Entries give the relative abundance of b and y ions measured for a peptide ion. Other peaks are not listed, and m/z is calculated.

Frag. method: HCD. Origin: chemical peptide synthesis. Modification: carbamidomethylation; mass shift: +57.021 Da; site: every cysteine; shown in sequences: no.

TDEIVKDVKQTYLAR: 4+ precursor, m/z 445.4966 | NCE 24
559.977; 10000 "y14^3",
521.635; 3928 "y13^3",
359.240; 2500 "y3",
522.303; 1786 "y4",
217.082; 1608 "b2",
489.790; 1608 "y8^2",
547.304; 1250 "y9^2",
246.156; 1071 "y2",
623.351; 893 "y5",
478.621; 714 "y12^3",
611.351; 714 "y10^2",
660.885; 714 "y11^2",
346.124; 536 "b3",
440.256; 536 "y7^2",
175.119; 357 "y1",
376.208; 357 "y6^2",
407.903; 357 "y10^3",
440.926; 357 "y11^3",
459.209; 357 "b4",
629.338; 357 "b11^2",
717.427; 357 "y12^2",
751.410; 357 "y6",
474.249; 179 "b12^3"

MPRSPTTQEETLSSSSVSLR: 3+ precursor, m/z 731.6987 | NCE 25
822.432; 10000 "y8",
735.400; 4761 "y7",
629.790; 4167 "b11^2",
935.516; 2380 "y9",
648.367; 2262 "y6",
579.266; 2142 "b10^2",
1036.563; 2024 "y10",
729.848; 1904 "b13^2",
686.332; 1666 "b12^2",
561.336; 1310 "y5",
514.745; 1190 "b9^2",
375.235; 1071 "y3",
1165.606; 1071 "y11",
899.440; 833 "b8",
1157.526; 833 "b10",
1258.573; 833 "b11",
771.382; 714 "b7",
1028.483; 714 "b9",
1294.649; 595 "y12",
450.224; 476 "b8^2",
670.334; 476 "b6",
474.303; 357 "y4",
175.119; 238 "y1",
288.203; 238 "y2",
385.202; 238 "b3",
468.261; 238 "y9^2",
472.234; 238 "b4",
518.785; 238 "y10^2",
861.431; 238 "y16^2",
647.828; 119 "y12^2",
773.364; 119 "b14^2",
1371.657; 119 "b12"

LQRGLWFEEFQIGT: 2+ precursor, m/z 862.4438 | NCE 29
580.298; 10000 "b9^2",
1159.589; 9600 "b9",
1434.716; 8501 "b11",
717.862; 6699 "b11^2",
754.436; 6499 "b6",
1306.658; 5801 "b10",
1030.547; 5498 "b8",
901.504; 5000 "b7",
653.833; 4800 "b10^2",
568.357; 4700 "b5",
515.777; 2800 "b8^2",
242.150; 2600 "b2",
290.171; 2500 "y3",
774.404; 2300 "b12^2",
177.087; 1899 "y2",
398.251; 1899 "b3",
418.230; 1500 "y4",
120.066; 1000 "y1",
451.256; 600 "b7^2",
455.272; 600 "b4",
1547.801; 600 "b12",
802.915; 500 "b13^2",
565.298; 400 "y5",
1482.738; 300 "y12",
823.383; 100 "y7"

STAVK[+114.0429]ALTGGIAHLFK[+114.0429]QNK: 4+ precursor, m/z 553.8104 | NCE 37
714.391; 10000 "y12^2",
778.421; 9399 "y5",
663.867; 8901 "y11^2",
891.505; 7998 "y6",
189.087; 7202 "b2",
631.352; 5898 "y4",
1028.564; 5200 "y7",
261.156; 5098 "y2",
147.113; 4600 "y1",
514.785; 4600 "y7^2",
806.452; 4299 "y14^2",
1099.601; 4099 "y8",
550.304; 3899 "y8^2",
635.357; 3101 "y10^2",
770.933; 3101 "y13^2",
672.367; 2600 "b6",
260.124; 2300 "b3",
389.214; 2100 "y3",
359.193; 1899 "b4",
606.846; 1300 "y9^2",
927.521; 1300 "y15^2",
618.683; 1200 "y15^3",
651.362; 1200 "b17^3",
601.330; 900 "b5",
1012.574; 900 "y17^2",
131.081; 600 "y2^2"

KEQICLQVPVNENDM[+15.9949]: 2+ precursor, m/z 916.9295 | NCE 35
834.330; 10000 "y7",
999.529; 9902 "b8",
166.053; 6499 "y1",
281.080; 6499 "y2",
900.461; 5200 "b7",
395.123; 3999 "y3",
499.287; 2900 "b4",
772.402; 2900 "b6",
638.209; 2800 "y5",
659.318; 2500 "b5",
386.203; 1899 "b3",
933.398; 1100 "y8",
1195.650; 1100 "b10",
258.145; 700 "b2",
1096.582; 700 "b9",
524.166; 500 "y4",
450.734; 400 "b7^2",
719.872; 300 "b12^2",
737.277; 300 "y6",
1309.693; 300 "b11",
548.795; 200 "b9^2"

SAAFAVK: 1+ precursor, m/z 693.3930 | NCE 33
448.219; 10000 "b5",
230.114; 9102 "b3",
377.182; 6299 "b4",
317.218; 5400 "y3",
246.181; 4800 "y2",
464.287; 4099 "y4",
147.113; 3201 "y1",
159.076; 2400 "b2",
535.324; 1899 "y5",
547.287; 1400 "b6",
606.361; 300 "y6"

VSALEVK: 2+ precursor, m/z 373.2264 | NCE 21
646.377; 10000 "y6",
559.345; 6299 "y5",
187.108; 2900 "b2",
246.181; 1100 "y2",
488.308; 900 "y4",
375.224; 300 "y3",
500.271; 300 "b5",
147.113; 200 "y1",
323.692; 200 "y6^2",
258.145; 100 "b3"

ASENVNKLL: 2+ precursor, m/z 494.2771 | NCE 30
132.102; 10000 "y1",
856.452; 5801 "b8",
487.324; 4800 "y4",
159.076; 4600 "b2",
700.435; 4399 "y6",
829.478; 4199 "y7",
743.368; 3799 "b7",
415.243; 3301 "y7^2",
501.230; 2800 "b5",
586.392; 2400 "y5",
245.186; 2300 "y2",
373.281; 2000 "y3",
402.162; 1500 "b4",
372.188; 1300 "b7^2",
615.273; 1200 "b6",
916.510; 1200 "y8",
288.119; 600 "b3",
458.759; 600 "y8^2",
428.730; 500 "b8^2"

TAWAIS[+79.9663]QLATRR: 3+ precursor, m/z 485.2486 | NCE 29
641.327; 10000 "y10^2",
173.092; 9199 "b2",
548.287; 6499 "y9^2",
744.448; 2800 "y6",
175.119; 2600 "y1",
676.845; 1801 "y11^2",
372.727; 1700 "y6^2",
359.171; 1600 "b3",
503.305; 1600 "y4",
456.227; 1300 "y7^2",
252.156; 600 "y4^2"

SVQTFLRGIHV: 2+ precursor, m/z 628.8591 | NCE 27
570.320; 10000 "b10^2",
255.145; 8999 "y2",
535.809; 8799 "y9^2",
1002.573; 8398 "b9",
942.552; 5898 "y8",
1070.611; 4099 "y9",
187.108; 3301 "b2",
841.504; 3101 "y7",
694.436; 2500 "y6",
315.166; 2200 "b3",
581.352; 1801 "y5",
416.214; 1400 "b4",
425.251; 900 "y4",
889.489; 800 "b8",
832.468; 700 "b7",
471.780; 500 "y8^2",
118.086; 300 "y1"

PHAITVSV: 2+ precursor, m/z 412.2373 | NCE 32
235.119; 10000 "b2",
205.118; 8999 "y2",
118.086; 5801 "y1",
306.156; 4099 "b3",
419.240; 2800 "b4",
520.288; 2800 "b5",
619.356; 1000 "b6",
706.388; 500 "b7",
260.648; 200 "b5^2",
353.698; 100 "b7^2"

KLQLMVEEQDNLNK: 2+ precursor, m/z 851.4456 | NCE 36
261.156; 10000 "y2",
989.453; 6099 "y8",
488.283; 5122 "y4",
1088.522; 4878 "y9",
603.310; 4634 "y5",
1219.562; 4634 "y10",
483.329; 4392 "b4",
713.438; 4392 "b6",
242.186; 4148 "b2",
860.411; 4148 "y7",
147.113; 3904 "y1",
370.245; 3904 "b3",
842.480; 3416 "b7",
614.369; 3172 "b5",
374.240; 2927 "y3",
971.523; 2927 "b8",
1332.646; 2683 "y11",
731.368; 1464 "y6",
1214.609; 1464 "b10"

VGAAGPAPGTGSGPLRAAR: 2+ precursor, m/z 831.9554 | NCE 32
175.119; 10000 "y1",
570.318; 7612 "y12^2",
524.283; 6416 "b7",
682.873; 6118 "y15^2",
654.363; 5820 "y14^2",
718.392; 4626 "y16^2",
1139.628; 4626 "y12",
782.421; 3582 "y18^2",
1488.792; 3433 "b18",
228.134; 3135 "b3",
317.193; 2986 "y3",
753.910; 2837 "y17^2",
356.193; 1493 "b5",
453.246; 1343 "b6",
1506.814; 1194 "y17",
157.097; 746 "b2"